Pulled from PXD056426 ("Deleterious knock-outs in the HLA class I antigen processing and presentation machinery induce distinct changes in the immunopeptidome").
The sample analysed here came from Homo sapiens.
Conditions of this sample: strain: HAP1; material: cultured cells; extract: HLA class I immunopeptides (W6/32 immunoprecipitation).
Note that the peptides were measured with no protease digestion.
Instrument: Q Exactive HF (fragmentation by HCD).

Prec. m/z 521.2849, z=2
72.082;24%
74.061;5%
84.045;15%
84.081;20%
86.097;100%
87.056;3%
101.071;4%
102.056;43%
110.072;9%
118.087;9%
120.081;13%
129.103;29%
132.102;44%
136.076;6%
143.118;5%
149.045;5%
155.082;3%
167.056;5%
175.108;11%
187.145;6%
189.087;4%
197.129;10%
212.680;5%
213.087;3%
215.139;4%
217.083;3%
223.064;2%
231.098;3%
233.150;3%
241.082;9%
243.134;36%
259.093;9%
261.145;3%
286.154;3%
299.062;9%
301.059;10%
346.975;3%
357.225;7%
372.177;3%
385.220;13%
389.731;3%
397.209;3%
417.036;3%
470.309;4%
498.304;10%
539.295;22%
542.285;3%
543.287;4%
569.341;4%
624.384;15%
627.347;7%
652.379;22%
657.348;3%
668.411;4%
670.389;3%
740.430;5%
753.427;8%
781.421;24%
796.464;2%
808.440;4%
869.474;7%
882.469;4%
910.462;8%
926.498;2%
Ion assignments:
- y1+ +L, 132.10
- y2+ +E, 261.15
- y6+, 657.35
- b2+ +RE, 286.15
- b3+ +V, 385.22
- b5+ +PG, 539.30
- b6+ +I, 652.38
- b7+ +E, 781.42
- b8+ +E, 910.46
- y2-H2O+, 243.13
- y3-H2O+, 372.18
- y5-H2O+, 542.29
- a3+, 357.23
- a6+, 624.38
- a7+, 753.43
- a8+, 882.47
- int(PG), 155.08
- int(VP), 197.13
- int(EE-CO), 231.10
- int(EE-H2O), 241.08
- int(EE), 259.09
- int(PGIE), 397.21
- Imm-V, 72.08
- Imm-E-H2O, 84.05
- Imm-L/I, 86.10
- Imm-E, 102.06
What it could be:
1) REVPGIEEL 99%
Mods: none
Mass error: +4.8 ppm
Matched intensity: 65%
Backbone bonds with an ion: 6 of 8
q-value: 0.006
Source protein: Nck-associated protein 5-like (NCKAP5L, Q9HCH0)
Residues: 1178-1186
Residues whose order the peaks leave open: R1-E2, P4-G5